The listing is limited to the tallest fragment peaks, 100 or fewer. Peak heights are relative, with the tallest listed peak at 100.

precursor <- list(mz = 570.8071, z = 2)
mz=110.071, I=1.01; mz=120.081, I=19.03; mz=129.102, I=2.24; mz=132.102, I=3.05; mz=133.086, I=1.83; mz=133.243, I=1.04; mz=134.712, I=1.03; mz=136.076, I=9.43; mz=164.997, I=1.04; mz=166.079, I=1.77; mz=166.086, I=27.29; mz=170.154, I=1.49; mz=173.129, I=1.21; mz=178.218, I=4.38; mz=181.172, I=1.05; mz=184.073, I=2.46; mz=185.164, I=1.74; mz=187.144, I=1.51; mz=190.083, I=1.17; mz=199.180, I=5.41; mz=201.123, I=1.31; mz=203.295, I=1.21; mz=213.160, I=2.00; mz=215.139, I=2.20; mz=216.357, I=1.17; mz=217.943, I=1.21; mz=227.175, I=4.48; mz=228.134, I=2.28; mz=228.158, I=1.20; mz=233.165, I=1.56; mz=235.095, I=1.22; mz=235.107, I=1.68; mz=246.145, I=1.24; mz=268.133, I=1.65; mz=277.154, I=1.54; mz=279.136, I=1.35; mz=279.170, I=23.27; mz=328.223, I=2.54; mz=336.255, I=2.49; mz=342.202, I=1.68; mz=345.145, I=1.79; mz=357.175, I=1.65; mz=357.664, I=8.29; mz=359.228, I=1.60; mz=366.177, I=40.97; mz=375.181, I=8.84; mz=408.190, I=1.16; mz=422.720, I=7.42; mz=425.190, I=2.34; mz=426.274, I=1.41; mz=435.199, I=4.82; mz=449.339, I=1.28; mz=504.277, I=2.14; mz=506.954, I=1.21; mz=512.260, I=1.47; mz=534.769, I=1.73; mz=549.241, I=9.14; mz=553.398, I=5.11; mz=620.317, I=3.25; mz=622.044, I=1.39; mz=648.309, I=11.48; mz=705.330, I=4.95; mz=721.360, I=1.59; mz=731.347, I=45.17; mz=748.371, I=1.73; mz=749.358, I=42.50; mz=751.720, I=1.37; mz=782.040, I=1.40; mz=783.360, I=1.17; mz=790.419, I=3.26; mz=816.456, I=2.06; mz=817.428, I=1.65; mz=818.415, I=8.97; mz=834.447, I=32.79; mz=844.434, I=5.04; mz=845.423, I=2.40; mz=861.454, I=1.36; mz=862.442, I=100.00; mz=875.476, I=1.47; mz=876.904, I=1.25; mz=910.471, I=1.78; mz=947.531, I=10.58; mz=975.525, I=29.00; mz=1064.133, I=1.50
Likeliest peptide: RYDNVTILF
Match probability: 99%
Next best: n/a
PTMs: none; Calculated monoisotopic mass: 1139.5975 Da; Error: +1.9 ppm; Intensity explained: 79%; Backbone bonds with an ion: 6 of 8; Protein: Guanylate cyclase soluble subunit beta-1 (GUCY1B1, Q02153); Residues: 416-424
Assigned peaks: b7 = 862.44; b6-18 = 731.35; b6 = 749.36; b6-18^2 = 366.18; a7 = 834.45; b8 = 975.53; y1 = 166.09; y2 = 279.17; Imm-F = 120.08; b5 = 648.31; a8 = 947.53; Imm-Y = 136.08; b4 = 549.24; b6^2 = 375.18; b7-18^2 = 422.72; IL-28 internal = 199.18; b7-18 = 844.43; b3 = 435.20; IL internal = 227.18; a5 = 620.32; TIL internal = 328.22; TI internal = 215.14; a6 = 721.36; TI-28 internal = 187.14; VT internal = 201.12; VT-28 internal = 173.13

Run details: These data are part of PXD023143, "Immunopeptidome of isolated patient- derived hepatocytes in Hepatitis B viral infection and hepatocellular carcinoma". Species sampled: Homo sapiens. Recorded for this sample: extract: HLA-I bound peptides (immunoprecipitation). Protease digestion: not performed. MS instrument: Orbitrap Fusion Lumos | fragmentation: HCD.